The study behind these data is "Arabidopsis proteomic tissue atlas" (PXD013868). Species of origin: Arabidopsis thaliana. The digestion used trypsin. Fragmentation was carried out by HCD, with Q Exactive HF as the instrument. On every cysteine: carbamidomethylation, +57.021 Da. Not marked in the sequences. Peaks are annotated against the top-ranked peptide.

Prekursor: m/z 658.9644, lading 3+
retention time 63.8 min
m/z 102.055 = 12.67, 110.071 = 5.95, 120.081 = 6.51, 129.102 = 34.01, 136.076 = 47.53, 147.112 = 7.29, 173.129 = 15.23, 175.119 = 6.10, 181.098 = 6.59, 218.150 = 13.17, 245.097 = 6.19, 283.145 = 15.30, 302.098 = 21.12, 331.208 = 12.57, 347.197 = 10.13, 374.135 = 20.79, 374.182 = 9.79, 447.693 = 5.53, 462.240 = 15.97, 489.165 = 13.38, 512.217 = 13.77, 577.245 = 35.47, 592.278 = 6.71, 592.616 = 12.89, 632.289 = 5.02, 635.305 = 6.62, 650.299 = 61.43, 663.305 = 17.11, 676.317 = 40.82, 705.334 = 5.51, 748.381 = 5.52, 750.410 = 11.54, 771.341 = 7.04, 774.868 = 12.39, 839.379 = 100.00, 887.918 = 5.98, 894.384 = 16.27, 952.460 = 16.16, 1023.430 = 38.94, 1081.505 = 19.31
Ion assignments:
  839.38 y7
  650.30 b5
  136.08 immonium Y
  676.32 y6
  1023.43 b8
  577.25 y5
  129.10 y1-H2O
  374.14 int PM(+15.99)E
  1081.51 y9
  663.31 y11++
  894.38 b7
  952.46 y8
  512.22 b8++
  489.17 int DPM(+15.99)E
  218.15 y2
  102.06 immonium E
  347.20 y3
  374.18 b6++
  147.11 y1
  120.08 immonium F
  245.10 int PM(+15.99)
  447.69 b7++
  632.29 b5-H2O
Candidate: KFMQDPM(+15.99)EIYVDDEAK (confidence 99%)
Chemical formula: C86H131N19O30S2
Theoretical neutral mass: 1973.8751 Da
Error: -1.9 ppm
Explained intensity: 76%
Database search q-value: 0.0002
Observed mass: 1973.871 Da